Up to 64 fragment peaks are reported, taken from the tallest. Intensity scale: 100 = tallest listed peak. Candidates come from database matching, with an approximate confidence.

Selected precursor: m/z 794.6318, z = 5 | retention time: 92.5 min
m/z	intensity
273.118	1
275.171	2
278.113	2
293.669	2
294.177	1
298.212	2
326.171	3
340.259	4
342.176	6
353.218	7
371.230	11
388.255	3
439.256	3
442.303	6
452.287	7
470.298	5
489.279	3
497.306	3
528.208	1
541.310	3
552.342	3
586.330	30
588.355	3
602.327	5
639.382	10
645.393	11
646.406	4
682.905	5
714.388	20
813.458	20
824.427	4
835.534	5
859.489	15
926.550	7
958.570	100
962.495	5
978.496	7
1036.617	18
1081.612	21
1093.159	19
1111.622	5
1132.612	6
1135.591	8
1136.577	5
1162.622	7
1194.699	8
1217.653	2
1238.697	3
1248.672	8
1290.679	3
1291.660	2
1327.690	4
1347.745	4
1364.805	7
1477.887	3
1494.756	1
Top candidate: LLLPTPTIKQESKDGEENVGLIVYNGAMVDVGSLLQK
Confidence: highly likely
Also possible: none in contention
PTMs: none
Elemental formula: C176H294N44O57S
Calculated monoisotopic mass: 3968.1180 Da
Precursor mass error: +1.2 ppm
Intensity explained: 11%
Bonds covered: 8 of 36
Protein: Cell division cycle and apoptosis regulator protein 1 (Ccar1, Q8CH18)
Location: 1000-1036
Taxon: Mus musculus
Annotated peaks: y2 275.171; b3 340.259; y3-17 371.230; y3 388.255; b15(3+) 541.310; y6 645.393; y8 859.489; y12 1217.653; y14 1494.756
Another precursor seems to contribute: NQVLYSTMLVFFK [z=2] - b3 342.176; y9 1135.591; y10 1248.672; y11 1347.745

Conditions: The analysed material came from Mus musculus. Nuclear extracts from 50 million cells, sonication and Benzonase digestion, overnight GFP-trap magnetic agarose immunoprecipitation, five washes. Recorded for this sample: material: nuclear extract; extract: GFP-trap immunoprecipitate. The peptides come from proteins digested with trypsin. Setup: Q Exactive HF-X, HCD.